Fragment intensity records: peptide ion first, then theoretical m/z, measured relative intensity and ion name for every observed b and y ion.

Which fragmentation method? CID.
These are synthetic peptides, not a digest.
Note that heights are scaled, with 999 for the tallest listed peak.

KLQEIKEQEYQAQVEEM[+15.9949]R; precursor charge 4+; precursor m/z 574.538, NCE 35
175.119 24 y1
226.102 4 y3++
242.186 5 b2
247.494 2 b6+++
250.147 2 b4++
290.508 41 b7+++
290.623 41 y4++
306.689 3 b5++
322.154 56 y2
333.194 6 b8+++
340.158 133 y5++
370.245 19 b3
376.208 4 b9+++
404.187 63 y6++
430.563 20 b10+++
435.258 8 b7++
439.705 64 y7++
451.197 211 y3
473.249 226 b11+++
496.928 538 b12+++
499.287 69 b4
503.735 27 y8++
539.614 547 b13+++
563.809 123 b9++
580.240 59 y4
585.266 15 y9++
599.621 5 y14+++
612.372 75 b5
615.651 81 b15+++
645.340 116 b10++
658.665 4 b16+++
679.308 498 y5
709.370 551 b11++
723.016 10 y17+++
740.466 26 b6
744.888 359 b12++
778.338 3 y12++
807.367 62 y6
808.918 999 b13++
842.386 3 y13++
858.452 150 b14++
869.509 1 b7
878.404 34 y7
922.973 11 b15++
963.449 8 y15++
987.494 3 b16++
997.568 1 b8
1006.462 6 y8
1027.478 1 y16++

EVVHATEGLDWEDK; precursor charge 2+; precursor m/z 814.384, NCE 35
229.118 1 b2
262.140 34 y2
328.187 4 b3
383.690 1 b7++
391.182 19 y3
412.201 1 b8++
465.246 59 b4
468.743 1 b9++
496.222 2 y8++
526.256 2 b10++
536.283 75 b5
577.262 213 y4
582.264 1 y10++
619.296 34 b11++
637.330 34 b6
650.794 402 y11++
692.289 90 y5
700.328 140 y12++
741.331 4 b13++
749.862 37 y13++
766.373 67 b7
805.373 999 y6
823.394 18 b8
862.394 188 y7
936.479 57 b9
991.437 95 y8
1051.505 145 b10
1092.484 339 y9
1163.521 373 y10
1237.585 34 b11
1300.580 109 y11
1366.627 61 b12
1399.649 18 y12
1481.654 58 b13
1498.717 1 y13

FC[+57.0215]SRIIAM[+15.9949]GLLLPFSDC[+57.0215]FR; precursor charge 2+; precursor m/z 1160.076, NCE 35
395.138 15 b3
482.218 999 y3
551.240 94 b4
577.787 5 y9++
597.245 80 y4
634.329 11 y10++
662.840 21 y11++
664.324 46 b5
684.277 59 y5
696.381 3 b12++
736.357 16 y12++
771.876 18 y13++
777.408 80 b6
818.441 7 b14++
828.418 37 y14++
831.345 43 y6
848.445 92 b7
861.957 28 b15++
919.471 15 b16++
928.398 589 y7
995.480 70 b8
999.486 31 b17++
1006.526 128 y17++
1041.482 262 y8
1052.502 70 b9
1073.020 57 b18++
1086.542 83 y18++
1154.566 12 y9
1165.586 17 b10
1267.650 58 y10
1278.670 113 b11
1324.672 215 y11
1391.754 379 b12
1471.707 51 y12
1488.807 14 b13
1542.744 61 y13
1635.875 33 b14
1655.828 61 y14
1722.907 23 b15
1768.912 42 y15
1837.934 624 b16
1997.965 8 b17

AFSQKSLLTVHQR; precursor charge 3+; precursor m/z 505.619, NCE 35
152.092 2 y2++
175.119 46 y1
219.113 83 b2
220.622 92 y3++
270.156 49 y4++
281.653 4 b5++
303.178 120 y2
306.145 23 b3
320.680 97 y5++
325.169 6 b6++
377.222 78 y6++
381.711 20 b7++
434.203 34 b4
440.236 428 y3
477.280 142 y8++
488.777 556 b9++
538.311 21 b10++
539.305 173 y4
541.327 135 y9++
562.298 26 b5
605.357 93 y10++
606.840 53 b11++
640.353 534 y5
648.873 999 y11++
649.330 999 b6
670.870 21 b12++
722.407 60 y12++
753.437 54 y6
762.414 86 b7
866.521 15 y7
875.499 53 b8
953.553 36 y8
976.546 37 b9
1075.615 17 b10
1081.648 5 y9
1212.674 1 b11

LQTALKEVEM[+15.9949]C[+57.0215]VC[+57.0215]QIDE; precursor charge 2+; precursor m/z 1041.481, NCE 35
343.198 16 b3
376.171 27 y3
414.235 24 b4
442.266 7 b8++
504.230 69 y4
527.319 72 b5
580.305 12 b10++
655.414 82 b6
660.320 20 b11++
664.261 470 y5
763.329 71 y6
778.326 16 y12++
784.456 115 b7
789.870 124 b13++
834.867 12 y13++
870.386 29 y14++
883.525 505 b8
923.360 288 y7
1012.567 445 b9
1070.395 180 y8
1159.603 378 b10
1199.438 270 y9
1298.506 50 y10
1319.633 136 b11
1418.702 999 b12
1427.549 58 y11
1555.644 69 y12
1578.732 235 b13
1668.728 29 y13
1706.791 49 b14
1739.765 13 y14
1819.875 3 b15
1840.812 18 y15

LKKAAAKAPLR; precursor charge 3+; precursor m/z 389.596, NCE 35
121.597 1 b2++
175.119 104 y1
193.132 57 y3++
221.163 1 b4++
228.650 36 y4++
242.186 58 b2
256.681 1 b5++
288.203 25 y2
292.200 2 b6++
292.698 27 y5++
328.216 11 y6++
356.247 144 b7++
363.735 18 y7++
370.281 9 b3
385.256 1 y3
391.766 18 b8++
399.253 121 y8++
440.292 4 b9++
441.318 7 b4
456.293 251 y4
463.301 999 y9++
496.834 19 b10++
512.355 13 b5
527.348 303 y10++
583.393 56 b6
584.388 49 y5
655.425 14 y6
711.488 23 b7
726.462 17 y7
782.525 8 b8
797.499 18 y8
879.577 1 b9
925.594 1 y9

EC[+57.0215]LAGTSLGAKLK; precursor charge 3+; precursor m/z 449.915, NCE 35
147.113 5 y1
230.168 2 y4++
258.679 10 y5++
260.197 4 y2
290.081 11 b2
315.221 8 y6++
358.737 52 y7++
388.292 7 y3
403.165 4 b3
409.261 52 y8++
437.771 999 y9++
459.329 7 y4
473.290 663 y10++
474.202 61 b4
516.350 29 y5
529.832 335 y11++
601.316 4 b12++
609.847 12 y12++
629.434 7 y6
632.271 4 b6
716.466 3 y7
719.303 6 b7
817.514 1 y8
832.387 1 b8
874.536 1 y9
889.408 1 b9
1088.541 1 b11

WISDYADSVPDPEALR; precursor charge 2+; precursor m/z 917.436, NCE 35
288.203 4 y2
300.171 10 b2
359.240 19 y3
387.203 6 b3
488.283 4 y4
492.261 1 y9++
502.230 16 b4
585.293 261 y11++
585.336 261 y5
665.293 38 b5
700.362 16 y6
724.339 2 y13++
736.330 37 b6
767.855 15 y14++
797.415 999 y7
824.397 46 y15++
851.357 83 b7
896.484 97 y8
938.389 33 b8
983.516 99 y9
1037.457 317 b9
1098.543 116 y10
1134.510 5 b10
1169.580 107 y11
1249.537 87 b11
1332.643 28 y12
1346.590 1 b12
1447.670 19 y13
1475.633 18 b13
1534.702 81 y14
1546.670 4 b14
1659.754 13 b15

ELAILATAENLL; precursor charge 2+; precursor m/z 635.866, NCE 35
243.134 186 b2
245.186 492 y2
314.171 25 b3
359.229 37 y3
427.255 25 b4
488.271 161 y4
540.339 47 b5
559.309 28 y5
611.376 79 b6
660.356 386 y6
731.393 44 y7
783.461 91 b8
844.477 32 y8
912.504 188 b9
1026.547 999 b10
1028.599 86 y10
1139.631 223 b11
1141.683 94 y11

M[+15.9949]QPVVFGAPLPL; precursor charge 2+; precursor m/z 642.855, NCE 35
229.155 492 y2
276.101 15 b2
342.239 28 y3
373.154 19 b3
439.292 359 y4
472.222 141 b4
510.329 90 y5
567.350 379 y6
571.291 661 b5
714.419 796 y7
718.359 308 b6
775.381 74 b7
813.487 130 y8
846.418 579 b8
912.555 6 y9
943.471 13 b9
1009.608 16 y10
1056.555 999 b10
1137.667 4 y11
1153.607 13 b11

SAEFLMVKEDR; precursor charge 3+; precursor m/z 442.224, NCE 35
159.076 69 b2
175.119 5 y1
274.145 7 y4++
288.119 16 b3
290.146 10 y2
323.680 10 y5++
389.200 31 y6++
419.188 8 y3
435.187 3 b4
445.742 1 y7++
519.276 110 y8++
547.283 7 y4
548.271 6 b5
575.776 50 b10++
583.797 999 y9++
619.316 54 y10++
646.352 4 y5
679.312 2 b6
777.392 2 y6
778.380 3 b7
890.476 1 y7
906.475 1 b8
1037.545 1 y8

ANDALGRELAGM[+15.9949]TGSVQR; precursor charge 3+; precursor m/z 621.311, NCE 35
175.119 9 y1
186.087 29 b2
201.627 1 y3++
245.143 1 y4++
301.114 140 b3
303.178 90 y2
324.177 15 y6++
349.683 6 b7++
372.151 124 b4
397.695 79 y7++
402.246 83 y3
414.204 32 b8++
426.206 220 y8++
461.724 351 y9++
470.746 231 b9++
485.235 204 b5
489.278 179 y4
506.265 586 b10++
518.266 32 y10++
534.775 97 b11++
542.257 26 b6
546.299 570 y5
582.788 46 y11++
608.293 326 b12++
647.347 449 y6
658.817 411 b13++
660.838 79 y12++
687.328 141 b14++
689.349 999 y13++
698.358 50 b7
730.844 65 b15++
745.891 613 y14++
780.378 107 b16++
781.409 334 y15++
794.383 99 y7
827.401 91 b8
838.923 279 y16++
844.407 139 b17++
851.404 491 y8
895.944 16 y17++
922.441 236 y9
940.485 265 b9
1011.522 494 b10
1035.525 5 y10
1068.543 100 b11
1164.568 3 y11
1215.579 14 b12
1316.626 3 b13
1460.680 1 b15